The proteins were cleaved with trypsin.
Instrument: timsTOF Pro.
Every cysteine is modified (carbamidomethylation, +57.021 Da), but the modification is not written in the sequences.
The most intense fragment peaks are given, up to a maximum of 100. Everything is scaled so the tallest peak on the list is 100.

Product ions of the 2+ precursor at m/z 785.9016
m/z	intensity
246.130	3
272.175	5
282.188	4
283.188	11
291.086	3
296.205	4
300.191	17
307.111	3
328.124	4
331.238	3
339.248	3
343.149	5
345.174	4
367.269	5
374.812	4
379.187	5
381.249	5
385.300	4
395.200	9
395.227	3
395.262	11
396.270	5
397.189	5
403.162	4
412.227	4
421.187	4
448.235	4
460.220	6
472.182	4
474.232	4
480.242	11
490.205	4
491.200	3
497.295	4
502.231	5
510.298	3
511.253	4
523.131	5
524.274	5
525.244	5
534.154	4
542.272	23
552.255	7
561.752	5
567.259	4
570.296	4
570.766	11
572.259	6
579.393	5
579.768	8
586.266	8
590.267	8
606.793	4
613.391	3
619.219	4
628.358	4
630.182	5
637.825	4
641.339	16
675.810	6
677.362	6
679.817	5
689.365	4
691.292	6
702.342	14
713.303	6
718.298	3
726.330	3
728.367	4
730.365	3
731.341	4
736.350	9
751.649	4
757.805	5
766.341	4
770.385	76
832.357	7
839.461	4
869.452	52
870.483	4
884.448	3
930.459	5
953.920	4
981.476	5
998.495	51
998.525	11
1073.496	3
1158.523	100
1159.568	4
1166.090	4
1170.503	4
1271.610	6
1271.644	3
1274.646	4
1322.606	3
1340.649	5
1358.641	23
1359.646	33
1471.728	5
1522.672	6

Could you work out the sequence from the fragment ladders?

At charge 2+, a precursor m/z of 785.9016 gives a neutral mass of 1569.789 Da.

From a start of water plus a proton (19.018), the y ions read from the C-terminal end:
y ion 395.200: +376.182 = an unread stretch
y ion 542.272: +147.072 = F
y ion 641.339: +99.067 = V
y ion 770.385: +129.046 = E
y ion 869.452: +99.067 = V
y ion 998.495: +129.043 = E
y ion 1158.523: +160.028 = C(+57.02)
y ion 1271.610: +113.087 = L/I
y ion 1358.641: +87.031 = S
y ion 1471.728: +113.087 = L/I
MH+ exceeds the last y ion by 99.07, corresponding to V

b ladder, read from the N-terminal end, beginning with a proton (1.007):
b ion 300.191: +299.184 = an unread stretch
b ion 702.342: +402.151 = an unread stretch
b ion 930.459: +228.117 = a gap that may be D + L/I, or E + V (this step gives no order)

Result: VLSLCEVEVF<376.182>, incomplete where a mass is shown. Read L as L or I.

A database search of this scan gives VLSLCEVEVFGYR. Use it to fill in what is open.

GYR accounts for the 376.182 gap (calc. 376.186).
Total: 1569.786 Da calculated, 1569.789 Da from the precursor.

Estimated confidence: secure
Peak identities: 300.191 (b3+); 395.200 (y3+); 395.262 (b4-H2O+); 403.162 (LCE internal); 502.231 (LCEV internal); 525.244 (y4-NH3+); 542.272 (y4+); 570.766 (y9-H2O++); 579.768 (y9++); 641.339 (y5+); 679.817 (y11++); 702.342 (b6+); 770.385 (y6+); 869.452 (y7+); 930.459 (b8+); 981.476 (y8-NH3+); 998.495 (y8+); 1158.523 (y9+); 1271.610 (y10+); 1358.641 (y11+); 1359.646 (y11+ isotope); 1471.728 (y12+)